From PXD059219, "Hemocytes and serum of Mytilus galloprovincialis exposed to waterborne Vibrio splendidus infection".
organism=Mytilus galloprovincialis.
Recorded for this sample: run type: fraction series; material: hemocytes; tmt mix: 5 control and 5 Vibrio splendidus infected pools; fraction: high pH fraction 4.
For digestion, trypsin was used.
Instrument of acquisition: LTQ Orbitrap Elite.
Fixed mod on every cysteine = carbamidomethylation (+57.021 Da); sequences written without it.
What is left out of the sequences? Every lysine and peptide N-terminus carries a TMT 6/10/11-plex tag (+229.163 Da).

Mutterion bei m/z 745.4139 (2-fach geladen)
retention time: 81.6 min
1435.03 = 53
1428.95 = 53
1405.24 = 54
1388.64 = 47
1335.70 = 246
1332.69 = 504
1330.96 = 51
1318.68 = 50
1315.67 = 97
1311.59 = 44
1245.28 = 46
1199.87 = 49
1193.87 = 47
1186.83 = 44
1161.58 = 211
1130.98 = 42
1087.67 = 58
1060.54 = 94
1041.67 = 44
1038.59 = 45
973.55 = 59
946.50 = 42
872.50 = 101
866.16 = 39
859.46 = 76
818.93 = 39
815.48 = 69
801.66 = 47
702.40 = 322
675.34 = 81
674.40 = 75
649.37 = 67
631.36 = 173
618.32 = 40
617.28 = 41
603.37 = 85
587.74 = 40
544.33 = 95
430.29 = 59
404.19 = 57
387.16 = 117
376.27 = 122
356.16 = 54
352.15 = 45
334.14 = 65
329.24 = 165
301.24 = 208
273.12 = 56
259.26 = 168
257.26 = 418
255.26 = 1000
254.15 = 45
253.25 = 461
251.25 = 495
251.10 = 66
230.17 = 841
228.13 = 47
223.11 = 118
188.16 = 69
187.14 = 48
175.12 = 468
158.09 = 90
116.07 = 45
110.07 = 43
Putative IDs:
1) VTNSAIGTINDR | 99%
Modifications: only the fixed ones
Share of listed intensity explained: 41%
Bonds covered: 10 of 11
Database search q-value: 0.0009
Neutral mass: 1488.813 Da
Peak identities: y1-NH3 (158.09); y1 (175.12); intact tag (230.17); y2-NH3 (273.12); a1 (301.24); b1 (329.24); y3-NH3 (387.16); y3 (404.19); b2 (430.29); b3 (544.33); a4 (603.37); y5 (618.32); b4 (631.36); a5 (674.40); y6 (675.34); b5 (702.40); b6 (815.48); y8 (859.46); b7 (872.50); y9 (946.50); b8 (973.55); y10 (1060.54); y11 (1161.58)